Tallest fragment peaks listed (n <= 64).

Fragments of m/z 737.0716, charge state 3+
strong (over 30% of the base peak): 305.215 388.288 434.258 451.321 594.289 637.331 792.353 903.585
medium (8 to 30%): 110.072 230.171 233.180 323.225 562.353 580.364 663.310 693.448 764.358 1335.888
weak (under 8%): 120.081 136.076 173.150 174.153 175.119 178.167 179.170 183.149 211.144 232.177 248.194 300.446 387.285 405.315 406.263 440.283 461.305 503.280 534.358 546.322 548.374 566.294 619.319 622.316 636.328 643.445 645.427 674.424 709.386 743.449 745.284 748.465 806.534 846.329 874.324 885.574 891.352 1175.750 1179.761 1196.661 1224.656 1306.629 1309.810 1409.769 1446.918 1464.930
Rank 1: [TMTpro]-EC[Carbamidomethyl]C[Trioxidation]EK[TMTpro]PLLEK[TMTpro]
Confidence: 90%
Modifications: a TMTpro tag on the N-terminus, carbamidomethylation on C2, trioxidation on C3, a TMTpro tag on K5 and a TMTpro tag on K10
Molecular formula: C76[13C]21H164N16[15N]6O30S2
Share of listed intensity explained: 46%
Protein: Albumin (ALB, P02768)
Assigned peaks: {"305.215": "tag ion", "903.585": "y5", "434.258": "b1", "594.289": "b2", "451.321": "y1", "562.353": "y2-H2O", "580.364": "y2", "693.448": "y3", "1335.888": "y6", "566.294": "a2", "1464.930": "y7", "874.324": "b4", "745.284": "b3", "406.263": "a1", "885.574": "y5-H2O", "806.534": "y4", "1306.629": "b5", "846.329": "a4", "643.445": "internal-K[TMTpro]PL", "1446.918": "y7-H2O"}

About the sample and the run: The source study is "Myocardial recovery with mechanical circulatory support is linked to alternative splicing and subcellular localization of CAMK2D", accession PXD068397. The sample originates from Homo sapiens. Proteolytic enzyme: trypsin. The instrument was Q Exactive HF-X. Where isotope peaks gave a fragment's charge, it was converted to its singly charged m/z.